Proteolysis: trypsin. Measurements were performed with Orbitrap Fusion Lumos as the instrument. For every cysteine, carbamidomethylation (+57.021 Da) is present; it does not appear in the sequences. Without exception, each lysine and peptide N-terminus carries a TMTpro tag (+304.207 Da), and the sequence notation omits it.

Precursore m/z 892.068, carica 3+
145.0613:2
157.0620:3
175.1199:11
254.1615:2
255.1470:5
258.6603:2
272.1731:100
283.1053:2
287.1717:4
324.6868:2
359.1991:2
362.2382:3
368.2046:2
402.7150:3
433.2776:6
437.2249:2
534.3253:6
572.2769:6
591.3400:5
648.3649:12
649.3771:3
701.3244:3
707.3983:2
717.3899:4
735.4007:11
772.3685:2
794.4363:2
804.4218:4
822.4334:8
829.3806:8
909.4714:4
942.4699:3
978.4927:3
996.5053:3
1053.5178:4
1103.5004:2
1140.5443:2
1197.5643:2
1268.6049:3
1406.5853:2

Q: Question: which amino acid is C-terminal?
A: Arginine (R)

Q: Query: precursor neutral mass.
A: The calculation (m/z − 1.00728) × 3 returns 2673.182 Da.

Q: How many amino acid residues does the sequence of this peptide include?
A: The peptide is 27 residues long.

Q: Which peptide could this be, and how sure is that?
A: GATGGSSSSGSGAGSCCLGAEGGADPR
Certainty: 0.99

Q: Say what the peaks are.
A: 145.06 GS internal, 175.12 y1, 254.16 y2-H2O, 255.15 y2-NH3, 272.17 y2, 362.24 b1, 433.28 b2, 534.33 b3, 572.28 y6, 591.34 b4, 648.36 b5, 701.32 y7, 717.39 b6-H2O, 735.40 b6, 772.37 y8, 794.44 a7, 804.42 b7-H2O, 822.43 b7, 829.38 y9, 909.47 b8, 942.47 y10, 978.49 b9-H2O, 996.51 b9, 1053.52 b10, 1140.54 b11, 1197.56 b12, 1268.60 b13, 1406.59 y14

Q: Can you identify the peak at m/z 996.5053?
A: The annotation at m/z 996.5053 is b9, which stands for the first 9 residues (GATGGSSSS), charge 1+.

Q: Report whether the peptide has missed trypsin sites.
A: No, none.

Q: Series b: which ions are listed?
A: b1, b2, b3, b4, b5, b6, b7, b8, b9, b10, b11, b12 and b13.

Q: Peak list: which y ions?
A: y1, y2, y6, y7, y8, y9, y10 and y14.